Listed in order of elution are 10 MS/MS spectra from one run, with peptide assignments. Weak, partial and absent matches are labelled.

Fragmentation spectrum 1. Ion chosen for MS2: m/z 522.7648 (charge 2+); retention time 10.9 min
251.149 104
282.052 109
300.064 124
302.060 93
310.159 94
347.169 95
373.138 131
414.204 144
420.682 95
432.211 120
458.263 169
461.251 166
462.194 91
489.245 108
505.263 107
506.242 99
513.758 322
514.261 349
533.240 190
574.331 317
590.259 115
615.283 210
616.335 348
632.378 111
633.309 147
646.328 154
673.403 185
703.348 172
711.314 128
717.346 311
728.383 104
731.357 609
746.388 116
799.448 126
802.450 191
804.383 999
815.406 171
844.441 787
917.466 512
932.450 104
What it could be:
  AELDAETAPK [70%]
Observed mass: 1043.515 Da
Identified fragments:
844.441 y8
731.357 y7
514.261 precursor-NH3++
616.335 y6
513.758 precursor-H2O++
414.204 y8-NH3++

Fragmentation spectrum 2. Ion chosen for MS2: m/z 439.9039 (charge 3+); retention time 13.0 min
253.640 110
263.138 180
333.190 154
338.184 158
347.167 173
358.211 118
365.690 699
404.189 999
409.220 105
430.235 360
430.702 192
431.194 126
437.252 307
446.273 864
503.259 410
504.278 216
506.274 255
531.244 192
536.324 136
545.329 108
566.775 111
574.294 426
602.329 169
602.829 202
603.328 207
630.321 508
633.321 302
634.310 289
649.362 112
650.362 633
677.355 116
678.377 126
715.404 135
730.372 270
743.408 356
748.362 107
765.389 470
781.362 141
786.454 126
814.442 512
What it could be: unassigned
Observed mass: 1316.690 Da

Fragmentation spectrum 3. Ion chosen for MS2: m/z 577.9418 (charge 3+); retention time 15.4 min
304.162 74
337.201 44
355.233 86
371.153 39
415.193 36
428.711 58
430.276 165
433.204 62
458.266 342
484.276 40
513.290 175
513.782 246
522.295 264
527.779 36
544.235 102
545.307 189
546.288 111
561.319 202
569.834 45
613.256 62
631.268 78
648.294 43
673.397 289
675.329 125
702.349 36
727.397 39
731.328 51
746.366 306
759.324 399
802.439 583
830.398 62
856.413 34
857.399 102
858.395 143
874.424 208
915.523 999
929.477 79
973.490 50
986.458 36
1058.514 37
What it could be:
  REEESQVQAELEER [99%]
Explained intensity: 35%
Observed mass: 1730.804 Da
Identified fragments:
759.324 b6
746.366 y6
874.424 y7
858.395 b7
675.329 y5
546.288 y4
857.399 y7-NH3
544.235 b4
631.268 b5
304.162 y2
433.204 y3
830.398 a7
613.256 b5-H2O
428.711 y7-H2O++
731.328 a6
973.490 y8
415.193 b3
986.458 b8
856.413 y7-H2O
Likely interfering peptide: LQIEKDALAR [z=2] - b3 355.233, y4 430.276, b4 484.276, y5 545.307, y6 673.397, b6 727.397, y7 802.439, y8 915.523

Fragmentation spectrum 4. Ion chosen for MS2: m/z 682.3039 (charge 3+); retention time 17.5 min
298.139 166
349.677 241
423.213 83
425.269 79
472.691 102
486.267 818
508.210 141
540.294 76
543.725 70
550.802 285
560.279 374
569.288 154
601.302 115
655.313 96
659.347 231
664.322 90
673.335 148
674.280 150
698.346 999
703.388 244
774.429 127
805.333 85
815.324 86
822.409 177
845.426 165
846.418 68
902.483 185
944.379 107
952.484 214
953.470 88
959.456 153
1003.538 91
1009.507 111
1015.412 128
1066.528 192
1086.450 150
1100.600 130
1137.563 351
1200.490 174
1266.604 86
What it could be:
  TVSHM[Oxidation]QDEAANFPDPVDR [90%]
Explained intensity: 49%
Observed mass: 2043.890 Da
Identified fragments:
698.346 y6
486.267 y4
349.677 y6++
1200.490 b11
845.426 y7
959.456 y8
1086.450 b10
674.280 b12++
508.210 b9++
1015.412 b9
601.302 y5
944.379 b8
472.691 b8++
815.324 b7
423.213 y7++
543.725 b10++

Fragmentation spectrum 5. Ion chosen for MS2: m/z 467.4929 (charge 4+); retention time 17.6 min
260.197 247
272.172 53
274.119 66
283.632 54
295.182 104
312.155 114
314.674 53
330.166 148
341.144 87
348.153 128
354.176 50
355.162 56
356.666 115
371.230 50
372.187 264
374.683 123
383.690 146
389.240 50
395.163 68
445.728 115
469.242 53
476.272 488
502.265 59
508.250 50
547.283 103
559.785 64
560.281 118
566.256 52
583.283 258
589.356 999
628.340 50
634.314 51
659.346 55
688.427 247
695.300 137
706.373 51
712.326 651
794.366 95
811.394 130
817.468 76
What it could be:
  EHQIQLDIAM[Oxidation]QSGKPR [90%]
Explained intensity: 7%
Observed mass: 1865.942 Da
Identified fragments:
445.728 y8++
395.163 b3
559.785 y10++
502.265 y9++
272.172 y2
508.250 b4
Likely interfering peptide: KQDPNEVISEIK [z=3] - y2 260.197, b3 372.187, y3 389.240, b4 469.242, y4 476.272, b5 583.283, y5 589.356, y6 688.427, b6 712.326, b7 811.394, y7 817.468

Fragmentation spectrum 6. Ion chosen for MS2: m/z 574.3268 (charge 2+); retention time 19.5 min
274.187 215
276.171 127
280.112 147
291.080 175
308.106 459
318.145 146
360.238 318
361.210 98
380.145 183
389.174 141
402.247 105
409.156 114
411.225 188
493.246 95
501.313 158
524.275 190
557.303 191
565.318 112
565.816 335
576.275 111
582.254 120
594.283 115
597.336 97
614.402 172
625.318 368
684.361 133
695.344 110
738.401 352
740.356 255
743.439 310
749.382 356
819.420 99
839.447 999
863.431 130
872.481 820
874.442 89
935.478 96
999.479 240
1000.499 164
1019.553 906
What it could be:
  KFEELVQVR [99%]
Explained intensity: 34%
Observed mass: 1146.639 Da
Identified fragments:
1019.553 y8
872.481 y7
565.816 precursor-NH3++
743.439 y6
274.187 y2
614.402 y5
501.313 y4
276.171 b2
565.318 precursor-H2O++
402.247 y3

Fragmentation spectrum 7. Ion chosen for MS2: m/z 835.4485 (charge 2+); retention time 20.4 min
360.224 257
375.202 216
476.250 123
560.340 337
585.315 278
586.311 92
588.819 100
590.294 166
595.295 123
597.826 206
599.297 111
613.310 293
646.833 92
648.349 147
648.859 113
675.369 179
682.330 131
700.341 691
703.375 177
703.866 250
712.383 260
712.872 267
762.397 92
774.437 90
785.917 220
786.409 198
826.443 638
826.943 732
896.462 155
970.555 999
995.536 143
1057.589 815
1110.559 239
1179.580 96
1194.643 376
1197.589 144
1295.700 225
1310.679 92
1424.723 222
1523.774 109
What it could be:
  VFQTHSPVVDSINVK [99%]
Explained intensity: 96%
Observed mass: 1668.882 Da
Identified fragments:
970.555 y9
1057.589 y10
826.943 precursor-NH3++
700.341 b6
826.443 precursor-H2O++
1194.643 y11
560.340 y5
613.310 b5
585.315 a5
712.872 b13++
712.383 y13++
360.224 y3
703.866 b13-H2O++
1110.559 b10
1295.700 y12
1424.723 b13
785.917 y14++
375.202 b3
597.826 y11++
675.369 y6
703.375 y13-H2O++
590.294 b11-H2O++
896.462 b8
648.349 y12++
1197.589 b11
995.536 b9
682.330 b6-H2O
476.250 b4
595.295 b5-H2O
599.297 b11++
1523.774 b14
588.819 y11-H2O++
1179.580 b11-H2O
762.397 b14++
646.833 b12-H2O++
1310.679 b12
774.437 y7

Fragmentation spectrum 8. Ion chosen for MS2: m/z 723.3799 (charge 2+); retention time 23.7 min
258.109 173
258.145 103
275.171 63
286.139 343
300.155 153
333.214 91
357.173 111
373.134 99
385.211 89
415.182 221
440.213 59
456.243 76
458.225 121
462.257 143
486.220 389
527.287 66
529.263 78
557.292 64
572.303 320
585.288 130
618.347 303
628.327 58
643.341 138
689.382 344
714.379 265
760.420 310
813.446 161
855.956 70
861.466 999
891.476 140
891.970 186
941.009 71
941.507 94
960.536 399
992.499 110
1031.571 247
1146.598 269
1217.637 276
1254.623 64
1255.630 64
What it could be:
  DIADAVTAAGVEVSK [99%]
Explained intensity: 66%
Observed mass: 1444.745 Da
Identified fragments:
861.466 y9
960.536 y10
486.220 b5
689.382 y7
760.420 y8
618.347 y6
1217.637 y13
1146.598 y12
714.379 precursor-H2O++
1031.571 y11
415.182 b4
258.109 internal-ADA
300.155 b3
462.257 y4
585.288 b6
458.225 a5
333.214 y3
557.292 a6
Likely interfering peptide: ADVVAALEGGEKNVVAAPAEQK [z=3] - y2 275.171, b3 286.139, b4 385.211, b5 456.243, y5 572.303, y6 643.341, y8 813.446

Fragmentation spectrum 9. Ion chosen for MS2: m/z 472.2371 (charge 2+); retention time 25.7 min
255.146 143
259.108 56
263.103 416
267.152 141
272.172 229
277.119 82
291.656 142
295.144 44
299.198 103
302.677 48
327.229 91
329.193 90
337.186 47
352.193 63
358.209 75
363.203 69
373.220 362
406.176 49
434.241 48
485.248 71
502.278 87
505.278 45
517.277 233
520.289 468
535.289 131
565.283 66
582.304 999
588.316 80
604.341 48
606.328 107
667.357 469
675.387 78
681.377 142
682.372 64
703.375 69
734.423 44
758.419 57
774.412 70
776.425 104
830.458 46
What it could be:
  EFFFTPR [80%]
Observed mass: 942.460 Da
Identified fragments:
667.357 y5
520.289 y4
373.220 y3
272.172 y2
255.146 y2-NH3
502.278 y4-H2O
277.119 b2
259.108 b2-H2O
406.176 b3-H2O

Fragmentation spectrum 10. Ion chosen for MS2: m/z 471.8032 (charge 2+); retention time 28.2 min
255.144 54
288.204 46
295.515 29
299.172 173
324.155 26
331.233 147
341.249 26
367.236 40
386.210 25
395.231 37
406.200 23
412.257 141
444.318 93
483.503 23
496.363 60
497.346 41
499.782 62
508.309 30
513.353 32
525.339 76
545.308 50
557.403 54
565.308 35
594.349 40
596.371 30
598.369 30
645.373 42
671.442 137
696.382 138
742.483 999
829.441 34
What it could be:
  SIANLLLAK [99%]
Explained intensity: 64%
Observed mass: 941.592 Da
Identified fragments:
742.483 y7
299.172 internal-IAN
331.233 y3
412.257 internal-IANL
671.442 y6
444.318 y4
557.403 y5
386.210 b4

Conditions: Enzyme: trypsin. Acquisition: HCD on Orbitrap Exploris 480.